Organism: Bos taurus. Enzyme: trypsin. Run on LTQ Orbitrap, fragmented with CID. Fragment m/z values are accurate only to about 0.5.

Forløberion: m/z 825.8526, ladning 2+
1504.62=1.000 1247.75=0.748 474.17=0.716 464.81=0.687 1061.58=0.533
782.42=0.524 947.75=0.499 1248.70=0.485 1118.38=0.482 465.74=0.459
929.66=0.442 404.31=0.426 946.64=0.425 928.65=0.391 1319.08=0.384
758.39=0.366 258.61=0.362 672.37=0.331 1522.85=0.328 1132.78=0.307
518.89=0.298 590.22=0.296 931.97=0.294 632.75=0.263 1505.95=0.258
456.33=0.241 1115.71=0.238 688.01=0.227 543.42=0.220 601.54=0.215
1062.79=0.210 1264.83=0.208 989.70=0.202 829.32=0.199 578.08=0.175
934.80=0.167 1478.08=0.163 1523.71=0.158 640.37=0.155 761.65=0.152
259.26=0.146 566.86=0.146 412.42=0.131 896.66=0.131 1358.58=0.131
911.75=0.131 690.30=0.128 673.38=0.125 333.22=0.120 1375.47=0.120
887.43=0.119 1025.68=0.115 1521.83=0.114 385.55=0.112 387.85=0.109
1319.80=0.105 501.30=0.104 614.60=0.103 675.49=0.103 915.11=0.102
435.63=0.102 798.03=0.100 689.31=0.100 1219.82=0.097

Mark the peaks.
{"1504.62": "b13", "1247.75": "b10", "474.17": "y8^2", "1061.58": "y9", "1248.70": "b10 isotope", "1118.38": "b9", "404.31": "y4", "946.64": "y8", "1132.78": "y10", "590.22": "b5", "989.70": "b8", "761.65": "y13^2", "259.26": "b2 or y2-NH3", "566.86": "y10^2", "1358.58": "b12-NH3", "333.22": "y3", "1375.47": "b12", "1521.83": "y13", "501.30": "b4-H2O"}

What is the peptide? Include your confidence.
#1 [Acetyl]-SEEMADQREEAGEK 99%

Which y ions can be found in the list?
y3, y4, y8, y9, y10 and y13.

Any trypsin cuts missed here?
The number of missed sites is 1: after R8.

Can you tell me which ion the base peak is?
That's b13 at m/z 1504.62, in other words the first 13 residues (SEEMADQREEAGE), charge 1+.